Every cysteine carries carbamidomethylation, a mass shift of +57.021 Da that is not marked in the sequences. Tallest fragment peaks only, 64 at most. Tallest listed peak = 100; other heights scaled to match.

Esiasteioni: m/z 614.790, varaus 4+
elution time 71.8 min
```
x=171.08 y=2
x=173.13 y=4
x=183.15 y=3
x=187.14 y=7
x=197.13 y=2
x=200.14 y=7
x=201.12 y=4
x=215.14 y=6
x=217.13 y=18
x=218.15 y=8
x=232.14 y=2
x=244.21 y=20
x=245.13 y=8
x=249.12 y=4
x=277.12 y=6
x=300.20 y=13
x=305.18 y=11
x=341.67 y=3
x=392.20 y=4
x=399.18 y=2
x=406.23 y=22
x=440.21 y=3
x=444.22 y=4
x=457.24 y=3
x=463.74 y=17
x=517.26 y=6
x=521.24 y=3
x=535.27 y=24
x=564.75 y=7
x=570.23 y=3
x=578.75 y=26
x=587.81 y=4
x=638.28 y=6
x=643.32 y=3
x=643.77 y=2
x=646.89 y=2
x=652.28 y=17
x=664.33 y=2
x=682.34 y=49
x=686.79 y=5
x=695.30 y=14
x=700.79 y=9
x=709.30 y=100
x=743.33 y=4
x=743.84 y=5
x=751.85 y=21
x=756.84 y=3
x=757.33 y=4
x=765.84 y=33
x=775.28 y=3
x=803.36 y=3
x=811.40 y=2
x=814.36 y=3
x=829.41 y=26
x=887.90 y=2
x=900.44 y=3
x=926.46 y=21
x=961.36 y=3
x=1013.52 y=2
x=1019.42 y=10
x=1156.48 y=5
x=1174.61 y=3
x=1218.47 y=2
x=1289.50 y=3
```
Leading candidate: KAEQWCSEHFNIPFFETSAK (near certain)
Elemental formula: C112H158N28O33S | Monoisotopic mass: 2455.1267 Da | Cleavages seen: 15 of 19 | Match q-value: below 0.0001 | Protein: Small GTPase Rab7A (EHI_192810, A0A8U0WPK6) | Location: 139-158 | Neutral mass: 2455.131 Da
What each peak is:
ion	m/z
b11++	709.30
y6	682.34
b12++	765.84
y7	829.41
b9++	578.75
y5	535.27
y4	406.23
y8	926.46
internal PF-CO	217.13
b10++	652.28
y8++	463.74
y3	305.18
b8	1019.42
b11-NH3++	700.79
y2	218.15
internal PF	245.13
b2	200.14
internal FE	277.12
y5-H2O	517.26
b9	1156.48
b12-NH3++	757.33
internal FE-CO	249.12
internal PFF	392.20
y2-NH3	201.12
b5	643.32
y6++	341.67
b13++	814.36
internal PFFE	521.24
b6	803.36
b4-NH3	440.21
b9-NH3++	570.23
b12-H2O++	756.84
b4	457.24
y7-H2O	811.40
y6-H2O	664.33
b14++	887.90
internal HFN	399.18
b10-NH3++	643.77

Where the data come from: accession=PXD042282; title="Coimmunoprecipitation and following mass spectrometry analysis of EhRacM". Taxonomy: Entamoeba histolytica HM-1:IMSS. Sample conditions: strain: HM-1:IMSS; material: trophozoites; genotype: empty vector (pEhEx-HA mock); treatment: DSP crosslinking; medium: BIS medium; extract: anti-HA co-immunoprecipitation eluate. The digest was prepared with trypsin. Instrument: Orbitrap Fusion Lumos.